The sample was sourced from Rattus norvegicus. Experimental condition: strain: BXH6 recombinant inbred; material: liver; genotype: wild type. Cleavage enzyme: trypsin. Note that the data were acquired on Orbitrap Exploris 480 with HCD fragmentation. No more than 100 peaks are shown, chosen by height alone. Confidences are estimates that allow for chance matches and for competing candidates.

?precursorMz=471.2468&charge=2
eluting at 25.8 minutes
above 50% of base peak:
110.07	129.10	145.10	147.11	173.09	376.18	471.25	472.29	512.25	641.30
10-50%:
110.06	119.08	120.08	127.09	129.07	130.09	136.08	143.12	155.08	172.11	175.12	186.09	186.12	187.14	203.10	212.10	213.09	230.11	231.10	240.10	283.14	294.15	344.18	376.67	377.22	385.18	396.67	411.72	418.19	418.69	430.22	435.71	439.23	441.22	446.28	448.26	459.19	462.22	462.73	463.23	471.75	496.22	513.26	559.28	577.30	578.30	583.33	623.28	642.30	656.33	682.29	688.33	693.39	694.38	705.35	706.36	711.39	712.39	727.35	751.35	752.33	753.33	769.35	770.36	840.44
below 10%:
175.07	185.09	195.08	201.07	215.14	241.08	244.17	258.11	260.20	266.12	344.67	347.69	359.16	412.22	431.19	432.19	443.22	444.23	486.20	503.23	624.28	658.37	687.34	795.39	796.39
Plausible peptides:
1) TEQHWLK (prob. 0.99)
PTMs: none; Calculated mass: 940.4767 Da; Protein: Kelch domain containing 4 (Klhdc4, D3ZU48); Residues: 633-639; Protein's organism: Rattus norvegicus; Order not shown by the fragments: none
Identified fragments: immonium H at 110.07, y1-18 at 129.10, y1-17 at 130.09, y1 at 147.11, a2 at 203.10, b2-18 at 213.09, b2 at 231.10, b4-17^2 at 240.10, y2 at 260.20, y5-17^2 at 347.69, b3 at 359.16, y6-18^2 at 411.72, y6-18^2 isotope at 412.22, y3 at 446.28, prec-17^2 at 462.73, prec-17^2 isotope at 463.23, prec^2 at 471.25, prec^2 isotope at 471.75, b4 at 496.22, y4 at 583.33, b5 at 682.29, y5-17 at 694.38, y5 at 711.39, y5 isotope at 712.39, b6 at 795.39, y6 at 840.44
Probable co-eluting peptide: ATQEAFM(ox)K, 2+, precursor 471.23. Ions: b2 at 173.09, y2 at 294.15, y3 at 441.22, y4 at 512.25, y5 at 641.30, y6 at 769.35